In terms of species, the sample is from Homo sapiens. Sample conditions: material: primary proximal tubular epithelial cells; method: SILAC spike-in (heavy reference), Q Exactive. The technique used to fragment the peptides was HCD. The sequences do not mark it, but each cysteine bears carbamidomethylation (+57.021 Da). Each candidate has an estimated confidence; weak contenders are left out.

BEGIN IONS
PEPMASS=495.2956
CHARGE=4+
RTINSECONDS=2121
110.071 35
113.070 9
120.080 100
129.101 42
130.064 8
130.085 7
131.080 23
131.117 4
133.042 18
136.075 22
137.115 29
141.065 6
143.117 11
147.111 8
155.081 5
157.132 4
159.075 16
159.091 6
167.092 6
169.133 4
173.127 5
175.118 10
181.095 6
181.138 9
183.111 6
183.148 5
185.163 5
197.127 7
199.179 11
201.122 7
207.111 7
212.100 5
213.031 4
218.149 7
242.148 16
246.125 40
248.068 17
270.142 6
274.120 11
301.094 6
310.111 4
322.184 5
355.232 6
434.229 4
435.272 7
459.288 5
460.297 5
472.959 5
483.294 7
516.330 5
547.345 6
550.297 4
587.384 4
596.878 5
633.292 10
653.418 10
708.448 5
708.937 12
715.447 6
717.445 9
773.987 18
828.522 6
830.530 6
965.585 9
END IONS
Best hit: ASCILQLVKHIQKLQAK
Assignment confidence: 99%
Close rivals: n/a
Chemical formula: C88H156N26O23S; Theoretical neutral mass: 1977.1557 Da; Explained intensity: 40%; Backbone bonds with an ion: 14 of 16; Taxon: Homo sapiens; Measured neutral mass: 1977.153 Da
Assignments:
- y1, 147.111
- y2, 218.149
- y4, 459.288
- y5, 587.384
- y6, 715.447
- y7, 828.522
- y8, 965.585
- y8^2+, 483.294
- y9^2+, 547.345
- y10^2+, 596.878
- y11^2+, 653.418
- y12^2+, 717.445
- y13^2+, 773.987
- y13^3+, 516.330
- y14^2+, 830.530
- b2, 159.075
- y1-H2O, 129.101
- y1-NH3, 130.085
- y2-NH3, 201.122
- y12-NH3^2+, 708.937
- b2-H2O, 141.065
- b3-H2O, 301.094
- a2, 131.080
- ILQ internal, 355.232
- Imm-H, 110.071
- Imm-C(cam), 133.042